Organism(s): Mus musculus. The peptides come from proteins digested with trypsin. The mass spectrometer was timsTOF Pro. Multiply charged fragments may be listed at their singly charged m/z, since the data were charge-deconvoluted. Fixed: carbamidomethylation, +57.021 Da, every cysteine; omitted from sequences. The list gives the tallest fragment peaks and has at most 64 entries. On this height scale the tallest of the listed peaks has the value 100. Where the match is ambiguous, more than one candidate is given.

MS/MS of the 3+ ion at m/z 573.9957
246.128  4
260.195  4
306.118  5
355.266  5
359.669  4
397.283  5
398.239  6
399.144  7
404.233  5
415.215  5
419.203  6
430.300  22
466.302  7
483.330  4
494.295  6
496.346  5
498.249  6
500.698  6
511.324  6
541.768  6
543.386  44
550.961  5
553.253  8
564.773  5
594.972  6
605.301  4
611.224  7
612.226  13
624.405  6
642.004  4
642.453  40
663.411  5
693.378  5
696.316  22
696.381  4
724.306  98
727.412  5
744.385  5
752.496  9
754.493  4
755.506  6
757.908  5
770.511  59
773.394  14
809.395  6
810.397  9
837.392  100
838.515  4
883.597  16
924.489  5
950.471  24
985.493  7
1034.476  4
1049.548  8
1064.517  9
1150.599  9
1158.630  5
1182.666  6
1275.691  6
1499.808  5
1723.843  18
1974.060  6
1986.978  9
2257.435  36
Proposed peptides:
- M(ox)NHPDLLIQVLGILK [confident]
Formula: C78H134N20O21S; Theoretical neutral mass: 1718.9753 Da; Share of listed intensity explained: 61%; Bond coverage: 9 of 14; Source protein: Terminal uridylyltransferase 4 (Tut4, B2RX14); Residues: 443-457; Taxon: Mus musculus
Peak labels:
260.195 y2
306.118 b5 2+
397.283 int(LGIL)
398.239 int(QVLG)
399.144 b3
419.203 b7 2+
430.300 y4
543.386 y5
611.224 b5
642.453 y6
696.316 a6
724.306 b6
770.511 y7
773.394 b7-CH4SO
809.395 a7
837.392 b7
883.597 y8
950.471 b8